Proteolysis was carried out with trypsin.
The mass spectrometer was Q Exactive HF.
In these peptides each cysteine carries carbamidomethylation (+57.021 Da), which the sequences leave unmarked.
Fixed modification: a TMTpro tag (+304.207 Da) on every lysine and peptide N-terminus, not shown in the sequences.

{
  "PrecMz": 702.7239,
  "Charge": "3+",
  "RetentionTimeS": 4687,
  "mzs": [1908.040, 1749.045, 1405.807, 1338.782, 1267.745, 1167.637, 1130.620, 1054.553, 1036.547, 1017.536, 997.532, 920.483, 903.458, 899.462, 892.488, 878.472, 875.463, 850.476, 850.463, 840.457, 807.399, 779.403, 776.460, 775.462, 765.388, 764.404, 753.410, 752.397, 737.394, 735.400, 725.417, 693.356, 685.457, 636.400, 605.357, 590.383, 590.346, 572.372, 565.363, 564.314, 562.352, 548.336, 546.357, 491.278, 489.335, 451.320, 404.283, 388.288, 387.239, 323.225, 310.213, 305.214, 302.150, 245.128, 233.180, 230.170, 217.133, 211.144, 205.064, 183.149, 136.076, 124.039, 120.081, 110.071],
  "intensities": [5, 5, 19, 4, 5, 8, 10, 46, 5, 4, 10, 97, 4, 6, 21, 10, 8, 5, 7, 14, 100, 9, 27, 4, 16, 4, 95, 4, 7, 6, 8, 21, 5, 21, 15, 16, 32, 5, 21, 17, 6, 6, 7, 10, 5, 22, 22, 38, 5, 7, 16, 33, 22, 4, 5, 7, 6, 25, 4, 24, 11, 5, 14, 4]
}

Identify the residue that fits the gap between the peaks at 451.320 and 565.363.
The spacing of 114.043 matches asparagine (N), whose residue mass is 114.043.

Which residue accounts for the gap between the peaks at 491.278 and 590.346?
With a residue mass of 99.068, valine (V) matches the gap of 99.068.

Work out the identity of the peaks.
753.410: b4; 1054.553: b7; 305.214: cleaved tag; 590.346: b3; 776.460: y5-CH4SO; 451.320: y1; 302.150: internal-PFG; 565.363: y2; 636.400: y3; 840.457: y5; 120.081: imm. F; 136.076: imm. Y; 997.532: b6; 491.278: b2; 1167.637: b8; 725.417: a4; 850.463: b5; 562.352: a3; 548.336: y2-NH3; 735.400: b4-H2O; 1036.547: b7-H2O

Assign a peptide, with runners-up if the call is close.
GEVYPFGIVGM[Oxidation]ANK
Assignment confidence: secure, 99%

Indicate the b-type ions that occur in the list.
b2, b3, b4, b5, b6, b7 and b8.

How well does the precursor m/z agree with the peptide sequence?
We calculate m/z 702.7232, so the error is +1.1 ppm.

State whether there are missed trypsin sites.
No.